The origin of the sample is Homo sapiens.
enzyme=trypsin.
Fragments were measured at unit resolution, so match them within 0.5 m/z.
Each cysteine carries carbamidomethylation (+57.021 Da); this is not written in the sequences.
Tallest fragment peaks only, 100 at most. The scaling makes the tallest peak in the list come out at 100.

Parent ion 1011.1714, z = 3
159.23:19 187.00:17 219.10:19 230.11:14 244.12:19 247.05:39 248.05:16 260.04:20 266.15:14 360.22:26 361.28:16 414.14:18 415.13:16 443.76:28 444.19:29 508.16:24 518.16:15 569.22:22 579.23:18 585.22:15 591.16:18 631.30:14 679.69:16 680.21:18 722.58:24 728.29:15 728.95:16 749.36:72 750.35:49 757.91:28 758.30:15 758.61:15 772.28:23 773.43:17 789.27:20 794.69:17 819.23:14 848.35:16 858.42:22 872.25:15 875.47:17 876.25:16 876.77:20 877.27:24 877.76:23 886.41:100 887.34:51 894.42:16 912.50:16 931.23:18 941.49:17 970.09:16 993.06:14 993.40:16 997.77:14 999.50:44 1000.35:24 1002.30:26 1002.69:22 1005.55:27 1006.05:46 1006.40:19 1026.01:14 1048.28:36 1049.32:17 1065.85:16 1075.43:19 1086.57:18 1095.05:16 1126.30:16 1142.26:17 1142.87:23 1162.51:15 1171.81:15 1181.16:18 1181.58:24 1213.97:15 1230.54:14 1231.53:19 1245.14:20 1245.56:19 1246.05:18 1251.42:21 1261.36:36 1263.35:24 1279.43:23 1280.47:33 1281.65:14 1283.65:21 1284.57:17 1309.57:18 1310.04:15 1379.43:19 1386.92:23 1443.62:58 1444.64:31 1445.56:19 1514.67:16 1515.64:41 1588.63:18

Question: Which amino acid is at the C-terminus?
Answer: Arginine, i.e. R.

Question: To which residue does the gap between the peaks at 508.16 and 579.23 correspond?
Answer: A difference of 71.07 is observed; it matches alanine (A), residue mass 71.04.

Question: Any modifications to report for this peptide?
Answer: No modification to report.

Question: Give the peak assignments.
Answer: y8++ (443.76), y4+ (508.16), b6+ (569.22), y5+ (579.23), y11++ or y16+++ (585.22), b14-H2O++ (679.69), y7+ (749.36), y14++ (772.28), b16++ (794.69), a8+ (848.35), y8+ (886.41), y8+ isotope (887.34), y9+ (999.50), y9+ isotope (1000.35), b10+ (1048.28), b10+ isotope (1049.32), a13+ (1251.42), b13-H2O+ (1261.36), b13+ (1279.43), y12+ (1283.65), y12+ isotope (1284.57), y25++ (1310.04), y13+ (1443.62), y13+ isotope (1444.64), b16+ (1588.63)

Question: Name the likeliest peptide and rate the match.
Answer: GRQAGVCFGDSGSPLVCNGLIHGIASFVR
Match probability: 0.99
Alternative assignments: none found

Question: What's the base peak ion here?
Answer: The peak at m/z 886.41 comes from y8+, that is, the last 8 residues (HGIASFVR), charge 1+.

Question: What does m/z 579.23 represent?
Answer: m/z 579.23 is assigned as y5+, that is, the last 5 residues (ASFVR), charge 1+.